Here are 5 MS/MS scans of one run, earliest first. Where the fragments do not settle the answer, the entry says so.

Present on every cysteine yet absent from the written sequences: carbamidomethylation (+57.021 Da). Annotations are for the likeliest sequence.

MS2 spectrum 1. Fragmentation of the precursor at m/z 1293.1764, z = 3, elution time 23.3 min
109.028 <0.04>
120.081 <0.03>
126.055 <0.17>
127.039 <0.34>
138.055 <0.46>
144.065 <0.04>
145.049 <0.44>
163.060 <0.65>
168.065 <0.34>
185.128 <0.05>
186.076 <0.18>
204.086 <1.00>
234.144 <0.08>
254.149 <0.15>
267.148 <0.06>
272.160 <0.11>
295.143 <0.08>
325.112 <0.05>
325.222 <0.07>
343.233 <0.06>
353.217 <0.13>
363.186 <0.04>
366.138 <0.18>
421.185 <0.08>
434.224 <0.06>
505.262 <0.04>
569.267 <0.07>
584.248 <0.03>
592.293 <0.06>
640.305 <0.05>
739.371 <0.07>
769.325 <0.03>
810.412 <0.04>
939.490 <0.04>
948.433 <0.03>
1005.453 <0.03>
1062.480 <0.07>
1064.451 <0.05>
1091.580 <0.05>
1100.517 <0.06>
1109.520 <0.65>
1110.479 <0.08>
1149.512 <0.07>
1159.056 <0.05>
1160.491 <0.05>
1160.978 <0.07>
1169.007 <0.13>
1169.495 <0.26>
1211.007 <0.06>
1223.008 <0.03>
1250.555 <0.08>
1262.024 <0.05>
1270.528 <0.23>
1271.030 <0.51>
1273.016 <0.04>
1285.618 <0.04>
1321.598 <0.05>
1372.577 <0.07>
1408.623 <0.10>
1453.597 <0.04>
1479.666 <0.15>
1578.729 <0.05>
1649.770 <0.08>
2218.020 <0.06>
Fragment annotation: no assignments
Candidates, best first: unknown

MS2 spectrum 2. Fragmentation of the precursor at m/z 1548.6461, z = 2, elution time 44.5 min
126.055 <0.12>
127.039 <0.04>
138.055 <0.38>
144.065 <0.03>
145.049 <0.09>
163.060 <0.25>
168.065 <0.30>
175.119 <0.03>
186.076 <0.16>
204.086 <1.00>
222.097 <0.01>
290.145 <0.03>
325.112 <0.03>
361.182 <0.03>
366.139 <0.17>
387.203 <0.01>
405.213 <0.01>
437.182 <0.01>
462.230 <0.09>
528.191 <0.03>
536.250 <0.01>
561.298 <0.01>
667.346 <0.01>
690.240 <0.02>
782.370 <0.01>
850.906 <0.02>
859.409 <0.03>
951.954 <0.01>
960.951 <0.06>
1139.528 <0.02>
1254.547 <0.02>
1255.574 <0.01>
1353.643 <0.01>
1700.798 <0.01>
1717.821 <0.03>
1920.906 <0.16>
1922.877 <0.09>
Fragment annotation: 175.119 = y1, 290.145 = y2, 361.182 = y3, 462.230 = y4, 561.298 = y5, 405.213 = b4, 667.346 = b6, 782.370 = b7, 387.203 = b4-H2O, 138.055 = ox HexNAc fragment, 144.065 = ox HexNAc fragment, 168.065 = ox HexNAc-2H2O, 186.076 = ox HexNAc-H2O, 204.086 = ox HexNAc, 366.139 = ox HexHexNAc, 528.191 = ox Hex2HexNAc, 859.409 = Y0^2+, 960.951 = Y1^2+, 1717.821 = Y0, 1920.906 = Y1
Candidates, best first:
  FGLSYVDFNN[Glycan:HexNAc2Hex6]VTADR (confidence 90%)
Mods: an N-glycan of composition HexNAc2Hex6 on N10
Calculated mass: 3095.2864 Da

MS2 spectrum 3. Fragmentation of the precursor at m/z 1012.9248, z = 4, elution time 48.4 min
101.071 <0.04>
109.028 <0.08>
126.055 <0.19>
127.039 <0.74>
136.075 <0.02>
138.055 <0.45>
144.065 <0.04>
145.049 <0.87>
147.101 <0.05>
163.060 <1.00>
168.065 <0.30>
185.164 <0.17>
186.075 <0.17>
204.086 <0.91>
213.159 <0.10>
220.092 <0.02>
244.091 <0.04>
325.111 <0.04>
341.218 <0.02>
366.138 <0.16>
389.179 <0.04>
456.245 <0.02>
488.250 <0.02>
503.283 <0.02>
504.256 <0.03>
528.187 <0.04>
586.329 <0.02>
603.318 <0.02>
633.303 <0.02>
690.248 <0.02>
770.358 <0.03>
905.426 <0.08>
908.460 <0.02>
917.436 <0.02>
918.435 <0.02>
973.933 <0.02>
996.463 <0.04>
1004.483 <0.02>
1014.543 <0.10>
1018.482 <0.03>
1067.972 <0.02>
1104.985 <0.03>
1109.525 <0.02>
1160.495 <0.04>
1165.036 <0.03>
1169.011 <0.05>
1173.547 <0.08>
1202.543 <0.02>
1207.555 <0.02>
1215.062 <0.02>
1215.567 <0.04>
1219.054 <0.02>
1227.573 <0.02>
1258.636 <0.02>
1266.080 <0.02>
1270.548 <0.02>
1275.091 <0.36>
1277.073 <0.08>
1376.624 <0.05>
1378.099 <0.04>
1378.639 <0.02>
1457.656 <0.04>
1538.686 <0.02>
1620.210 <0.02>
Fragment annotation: 504.256 = y4, 633.303 = y5, 770.358 = y6, 917.436 = y7, 1018.482 = y8, 389.179 = y9^3+, 213.159 = b2, 341.218 = b3, 456.245 = b4, 603.318 = b5, 996.463 = b8, 185.164 = a2, 138.055 = ox HexNAc fragment, 144.065 = ox HexNAc fragment, 168.065 = ox HexNAc-2H2O, 186.075 = ox HexNAc-H2O, 204.086 = ox HexNAc, 366.138 = ox HexHexNAc, 528.187 = ox Hex2HexNAc, 1173.547 = Y0^2+, 1275.091 = Y1^2+, 1376.624 = Y2^2+, 1457.656 = Y3^2+, 1538.686 = Y4^2+, 244.091 = QD internal, 101.071 = Imm-Q, 136.075 = Imm-Y, 918.435 = y7 isotope
Candidates, best first:
  IVQDFTEYAN[Glycan:HexNAc2Hex8]FTFHEYGHK (confidence 90%)
Mods: an N-glycan of composition HexNAc2Hex8 on N10
Calculated mass: 4047.6566 Da

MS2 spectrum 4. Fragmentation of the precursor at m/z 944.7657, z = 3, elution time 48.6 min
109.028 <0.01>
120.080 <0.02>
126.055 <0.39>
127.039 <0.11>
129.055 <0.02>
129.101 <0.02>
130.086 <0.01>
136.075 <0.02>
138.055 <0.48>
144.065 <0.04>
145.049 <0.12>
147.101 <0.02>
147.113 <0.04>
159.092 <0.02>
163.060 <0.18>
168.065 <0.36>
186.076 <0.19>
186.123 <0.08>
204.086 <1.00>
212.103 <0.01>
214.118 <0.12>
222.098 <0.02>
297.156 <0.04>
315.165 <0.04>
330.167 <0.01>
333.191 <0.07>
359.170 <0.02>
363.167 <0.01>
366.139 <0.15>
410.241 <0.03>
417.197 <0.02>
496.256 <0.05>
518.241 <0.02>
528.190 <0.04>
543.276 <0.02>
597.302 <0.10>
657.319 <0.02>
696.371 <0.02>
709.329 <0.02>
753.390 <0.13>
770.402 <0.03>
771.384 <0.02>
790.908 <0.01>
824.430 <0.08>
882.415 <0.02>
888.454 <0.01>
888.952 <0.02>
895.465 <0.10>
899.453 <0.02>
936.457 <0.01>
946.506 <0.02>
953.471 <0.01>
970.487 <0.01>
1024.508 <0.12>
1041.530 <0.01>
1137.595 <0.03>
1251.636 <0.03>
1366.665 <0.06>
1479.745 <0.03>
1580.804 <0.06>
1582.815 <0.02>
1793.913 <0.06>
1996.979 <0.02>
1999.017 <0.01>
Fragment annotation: 147.113 = y1, 333.191 = y2, 496.256 = y3, 597.302 = y4, 696.371 = y5, 753.390 = y6, 824.430 = y7, 895.465 = y8, 1024.508 = y9, 1137.595 = y10, 1251.636 = y11, 1366.665 = y12, 1479.745 = y13, 1580.804 = y14, 790.908 = y14^2+, 214.118 = b2, 315.165 = b3, 543.276 = b5, 657.319 = b6, 770.402 = b7, 899.453 = b8, 970.487 = b9, 1041.530 = b10, 129.101 = y1-H2O, 130.086 = y1-NH3, 297.156 = b3-H2O, 410.241 = b4-H2O, 882.415 = b8-NH3, 186.123 = a2, 138.055 = ox HexNAc fragment, 144.065 = ox HexNAc fragment, 168.065 = ox HexNAc-2H2O, 186.076 = ox HexNAc-H2O, 204.086 = ox HexNAc, 366.139 = ox HexHexNAc, 528.190 = ox Hex2HexNAc, 1793.913 = Y0, 1996.979 = Y1, 330.167 = TLD internal, 136.075 = Imm-Y, 159.092 = Imm-W
Candidates, best first:
  NVTLDNLEAAGVTYWK with an N-glycan of about 1038 Da, composition not settled (confidence 90%)

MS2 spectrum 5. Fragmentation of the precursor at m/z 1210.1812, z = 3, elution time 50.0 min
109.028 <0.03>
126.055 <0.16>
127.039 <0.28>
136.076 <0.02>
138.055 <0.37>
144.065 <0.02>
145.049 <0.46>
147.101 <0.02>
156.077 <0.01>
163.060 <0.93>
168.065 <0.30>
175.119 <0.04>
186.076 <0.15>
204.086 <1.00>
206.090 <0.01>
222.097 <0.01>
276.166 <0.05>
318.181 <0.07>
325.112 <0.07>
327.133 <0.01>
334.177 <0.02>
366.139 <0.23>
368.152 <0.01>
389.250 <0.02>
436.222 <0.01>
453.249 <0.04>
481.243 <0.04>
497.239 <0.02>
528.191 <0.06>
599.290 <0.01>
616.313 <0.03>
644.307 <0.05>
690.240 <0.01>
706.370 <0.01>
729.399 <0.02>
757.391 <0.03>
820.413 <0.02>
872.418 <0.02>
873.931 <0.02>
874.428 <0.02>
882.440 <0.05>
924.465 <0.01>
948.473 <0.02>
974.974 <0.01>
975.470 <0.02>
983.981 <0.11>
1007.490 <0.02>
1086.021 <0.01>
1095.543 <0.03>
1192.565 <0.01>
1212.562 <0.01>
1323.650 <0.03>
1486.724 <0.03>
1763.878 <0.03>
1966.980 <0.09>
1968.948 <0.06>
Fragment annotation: 175.119 = y1, 276.166 = y2, 389.250 = y3, 1007.490 = y8, 318.181 = b3, 481.243 = b4, 644.307 = b5, 757.391 = b6, 872.418 = b7, 453.249 = a4, 616.313 = a5, 729.399 = a6, 138.055 = ox HexNAc fragment, 144.065 = ox HexNAc fragment, 168.065 = ox HexNAc-2H2O, 186.076 = ox HexNAc-H2O, 204.086 = ox HexNAc, 366.139 = ox HexHexNAc, 528.191 = ox Hex2HexNAc, 882.440 = Y0^2+, 983.981 = Y1^2+, 1763.878 = Y0, 327.133 = YY internal, 334.177 = GLY internal, 497.239 = GLYY internal, 136.076 = Imm-Y
Candidates, best first:
  FGLYYIDFQNN[Glycan:HexNAc2Hex9]LTR (confidence 90%)
Mods: an N-glycan of composition HexNAc2Hex9 on N11
Calculated mass: 3627.5020 Da

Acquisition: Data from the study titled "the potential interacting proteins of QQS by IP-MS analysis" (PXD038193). The biological material was derived from Arabidopsis thaliana. Recorded for this sample: material: anthers; time: flower stage 12-15; genotype: QQS overexpression (35S:QQS-GFP); extract: anti-GFP immunoprecipitation. Digestion protease: trypsin. Recorded with HCD fragmentation (instrument: LTQ).